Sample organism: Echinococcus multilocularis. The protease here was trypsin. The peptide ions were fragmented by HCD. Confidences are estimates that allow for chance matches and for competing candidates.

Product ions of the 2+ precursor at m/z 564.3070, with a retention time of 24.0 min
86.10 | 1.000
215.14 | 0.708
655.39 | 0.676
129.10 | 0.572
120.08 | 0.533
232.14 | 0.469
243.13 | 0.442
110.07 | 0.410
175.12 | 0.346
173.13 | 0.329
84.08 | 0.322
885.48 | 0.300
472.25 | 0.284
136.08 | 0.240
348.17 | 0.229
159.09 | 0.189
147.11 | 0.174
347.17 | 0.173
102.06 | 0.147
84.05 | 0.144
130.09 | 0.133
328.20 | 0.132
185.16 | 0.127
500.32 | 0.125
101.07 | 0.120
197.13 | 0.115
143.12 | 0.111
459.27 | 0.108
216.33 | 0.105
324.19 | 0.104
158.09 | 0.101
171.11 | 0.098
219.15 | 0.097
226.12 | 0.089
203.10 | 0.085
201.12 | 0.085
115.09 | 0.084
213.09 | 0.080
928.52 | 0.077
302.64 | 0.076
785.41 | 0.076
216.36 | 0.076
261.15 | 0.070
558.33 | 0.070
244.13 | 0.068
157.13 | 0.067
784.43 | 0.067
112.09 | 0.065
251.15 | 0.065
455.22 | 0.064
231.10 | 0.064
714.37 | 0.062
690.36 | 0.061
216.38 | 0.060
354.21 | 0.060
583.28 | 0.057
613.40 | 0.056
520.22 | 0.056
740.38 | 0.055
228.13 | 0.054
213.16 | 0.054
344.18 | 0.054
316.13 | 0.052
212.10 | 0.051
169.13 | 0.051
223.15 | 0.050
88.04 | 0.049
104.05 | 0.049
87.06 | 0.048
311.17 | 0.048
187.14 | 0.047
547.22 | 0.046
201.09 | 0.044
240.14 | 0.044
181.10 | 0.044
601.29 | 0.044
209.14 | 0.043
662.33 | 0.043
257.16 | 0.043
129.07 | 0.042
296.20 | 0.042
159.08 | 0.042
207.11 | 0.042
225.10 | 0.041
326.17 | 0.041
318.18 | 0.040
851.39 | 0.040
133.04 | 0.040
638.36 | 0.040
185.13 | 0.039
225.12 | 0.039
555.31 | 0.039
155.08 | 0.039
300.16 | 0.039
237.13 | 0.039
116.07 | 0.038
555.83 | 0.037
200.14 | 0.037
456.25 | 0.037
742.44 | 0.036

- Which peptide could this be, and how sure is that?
  LETEPVNLGR (0.99)

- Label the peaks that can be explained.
    84.05 E-H2O immonium
  86.10 L/I immonium
  87.06 N immonium
  102.06 E immonium
  112.09 R-NH3 immonium
  158.09 y1-NH3
  175.12 y1
  215.14 a2
  225.12 b2-H2O
  232.14 y2
  243.13 b2
  311.17 internal-PVN
  326.17 b3-H2O
  328.20 y6^2
  344.18 b3
  459.27 y4
  558.33 y5
  638.36 y6-NH3
  655.39 y6
  784.43 y7
  885.48 y8